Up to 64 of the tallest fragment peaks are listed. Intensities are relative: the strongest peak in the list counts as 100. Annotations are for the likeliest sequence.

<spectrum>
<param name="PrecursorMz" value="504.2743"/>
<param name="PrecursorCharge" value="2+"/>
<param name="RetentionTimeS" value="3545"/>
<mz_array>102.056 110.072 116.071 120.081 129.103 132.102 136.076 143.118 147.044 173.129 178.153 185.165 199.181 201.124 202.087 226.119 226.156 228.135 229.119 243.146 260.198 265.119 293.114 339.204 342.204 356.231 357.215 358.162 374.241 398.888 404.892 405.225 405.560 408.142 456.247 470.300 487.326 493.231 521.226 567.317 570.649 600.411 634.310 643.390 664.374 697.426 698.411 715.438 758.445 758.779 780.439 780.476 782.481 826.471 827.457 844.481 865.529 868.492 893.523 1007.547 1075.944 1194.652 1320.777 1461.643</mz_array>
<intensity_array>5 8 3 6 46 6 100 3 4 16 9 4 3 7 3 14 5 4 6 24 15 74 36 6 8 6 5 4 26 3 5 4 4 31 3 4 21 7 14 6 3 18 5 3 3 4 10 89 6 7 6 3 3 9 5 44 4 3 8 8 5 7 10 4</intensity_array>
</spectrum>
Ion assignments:
* 132.10 = y(1) +I
* 260.20 = y(2) +K
* 374.24 = y(3) +N
* 487.33 = y(4) +I
* 600.41 = y(5) +L
* 715.44 = y(6) +D
* 844.48 = y(7) +E
* 293.11 = b(2) +YE
* 408.14 = b(3) +D
* 521.23 = b(4) +L
* 634.31 = b(5) +I
* 356.23 = y(3)-H2O
* 357.22 = y(3)-NH3
* 470.30 = y(4)-NH3
* 697.43 = y(6)-H2O
* 698.41 = y(6)-NH3
* 826.47 = y(7)-H2O
* 827.46 = y(7)-NH3
* 265.12 = a(2)
* 493.23 = a(4)
* 1007.55 = precursor
* 201.12 = int(DL-CO)
* 228.14 = int(IN)
* 229.12 = int(DL)
* 243.15 = int(NK)
* 342.20 = int(DLI)
* 358.16 = int(EDL)
* 456.25 = int(DLIN)
* 102.06 = immonium E
* 136.08 = immonium Y
Top hit: YEDLINKI
Conf.: 99%
Monoisotopic mass: 1006.5335 Da
Precursor error: +0.5 ppm
Bond coverage: 7 of 7
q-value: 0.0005
Protein: DNA (cytosine-5)-methyltransferase 1 (DNMT1, P26358)

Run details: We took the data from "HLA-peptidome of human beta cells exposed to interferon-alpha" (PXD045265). Species sampled: Homo sapiens. Sample details: strain: ECN90 beta-cell line; material: pancreatic beta cells; treatment: interferon-alpha; fraction: even HPLC fractions pool. Was there a digestion step? No, the peptides were measured without protease treatment. The instrument in this experiment was Q Exactive HF.